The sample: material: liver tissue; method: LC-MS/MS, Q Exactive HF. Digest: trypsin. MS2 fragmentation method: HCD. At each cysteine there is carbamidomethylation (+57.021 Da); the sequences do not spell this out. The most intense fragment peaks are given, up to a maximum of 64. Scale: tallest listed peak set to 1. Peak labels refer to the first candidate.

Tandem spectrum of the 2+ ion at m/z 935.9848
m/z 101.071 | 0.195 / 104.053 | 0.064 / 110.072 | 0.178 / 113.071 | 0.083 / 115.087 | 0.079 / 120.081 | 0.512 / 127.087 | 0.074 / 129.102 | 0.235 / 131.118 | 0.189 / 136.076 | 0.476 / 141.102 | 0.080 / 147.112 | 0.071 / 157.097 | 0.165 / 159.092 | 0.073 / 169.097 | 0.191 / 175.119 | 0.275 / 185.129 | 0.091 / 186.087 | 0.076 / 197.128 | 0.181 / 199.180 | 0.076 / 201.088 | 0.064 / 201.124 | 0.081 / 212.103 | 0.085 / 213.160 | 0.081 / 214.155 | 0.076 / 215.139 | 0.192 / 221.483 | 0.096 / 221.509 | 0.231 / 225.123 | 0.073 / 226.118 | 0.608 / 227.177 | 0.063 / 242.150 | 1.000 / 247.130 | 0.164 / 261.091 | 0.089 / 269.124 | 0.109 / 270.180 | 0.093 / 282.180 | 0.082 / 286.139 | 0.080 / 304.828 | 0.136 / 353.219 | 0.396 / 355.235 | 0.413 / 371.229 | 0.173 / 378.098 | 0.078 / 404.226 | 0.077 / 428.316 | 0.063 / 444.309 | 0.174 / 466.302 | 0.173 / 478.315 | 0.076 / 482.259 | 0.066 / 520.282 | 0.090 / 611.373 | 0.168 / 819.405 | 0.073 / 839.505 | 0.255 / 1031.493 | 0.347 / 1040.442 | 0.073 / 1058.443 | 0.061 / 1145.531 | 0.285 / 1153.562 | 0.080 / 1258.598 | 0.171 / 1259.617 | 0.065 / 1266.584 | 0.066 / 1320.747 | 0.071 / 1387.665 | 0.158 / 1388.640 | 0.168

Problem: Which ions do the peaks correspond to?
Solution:
175.119  y1
404.226  y3
819.405  y7
1031.493  y9
1145.531  y10
1387.665  y12
157.097  b1
270.180  b2
371.229  b3
353.219  b3-H2O
466.302  b4-H2O
129.102  a1
101.071  immonium Q

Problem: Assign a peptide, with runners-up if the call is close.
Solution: (carb)-LITIEINPDCAAITQR
Reliability: 0.99

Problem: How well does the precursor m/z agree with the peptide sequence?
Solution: Calculated m/z: 935.9882; error: -3.6 ppm.

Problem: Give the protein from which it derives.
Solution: Catechol O-methyltransferase (COMT, P21964), residues 136 to 151.

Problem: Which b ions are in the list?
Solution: b1, b2 and b3.